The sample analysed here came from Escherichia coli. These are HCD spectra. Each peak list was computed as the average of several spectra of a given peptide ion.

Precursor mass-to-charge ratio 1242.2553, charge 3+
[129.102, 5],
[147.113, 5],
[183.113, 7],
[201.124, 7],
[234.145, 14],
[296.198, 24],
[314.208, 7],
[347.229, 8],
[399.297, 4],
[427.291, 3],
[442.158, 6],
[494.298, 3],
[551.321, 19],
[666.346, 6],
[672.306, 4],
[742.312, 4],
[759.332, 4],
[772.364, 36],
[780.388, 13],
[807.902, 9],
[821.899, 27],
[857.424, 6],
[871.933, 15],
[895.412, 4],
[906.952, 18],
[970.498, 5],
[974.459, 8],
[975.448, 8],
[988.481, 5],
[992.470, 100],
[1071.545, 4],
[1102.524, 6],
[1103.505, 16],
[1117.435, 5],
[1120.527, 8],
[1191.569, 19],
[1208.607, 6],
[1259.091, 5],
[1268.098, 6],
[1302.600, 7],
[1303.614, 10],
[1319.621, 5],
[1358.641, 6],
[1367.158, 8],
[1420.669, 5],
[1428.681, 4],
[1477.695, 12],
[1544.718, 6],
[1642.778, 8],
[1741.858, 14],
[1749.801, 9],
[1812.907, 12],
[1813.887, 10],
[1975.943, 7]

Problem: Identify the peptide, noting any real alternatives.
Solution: VTLLGDYAHTHGYDVVAYGNTGTQAQPDNDGFLSK [very strong, 99%]

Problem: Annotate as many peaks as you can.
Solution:
992.47	y9
772.36	b14 2+
821.90	b15 2+
296.20	b3-H2O
551.32	y5
1191.57	y11
906.95	b17 2+
1103.51	y10-NH3
1741.86	b16
234.15	y2
780.39	y7
1477.70	y14
1812.91	b17
1303.61	y12-NH3 iso1
1813.89	b17 iso1
1749.80	y17
347.23	y3
975.45	y9-NH3
1120.53	y10
974.46	y9-H2O
1642.78	b15
1367.16	b26 2+
201.12	b2
314.21	b3
183.11	b2-H2O
1975.94	b18
1302.60	y12-NH3
1358.64	b26-NH3 2+
1208.61	b11
666.35	y6
1102.52	y10-H2O
442.16	int(PDND)
1319.62	y12
1420.67	y13
970.50	b9
988.48	b18 2+
1259.09	y24 2+
129.10	y1-H2O
147.11	y1
895.41	y8
1428.68	b13
1071.55	b10
399.30	a4
427.29	b4
494.30	y4

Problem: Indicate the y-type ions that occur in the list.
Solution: y1, y2, y3, y4, y5, y6, y7, y8, y9, y10, y11, y12, y13, y14, y17 and y24.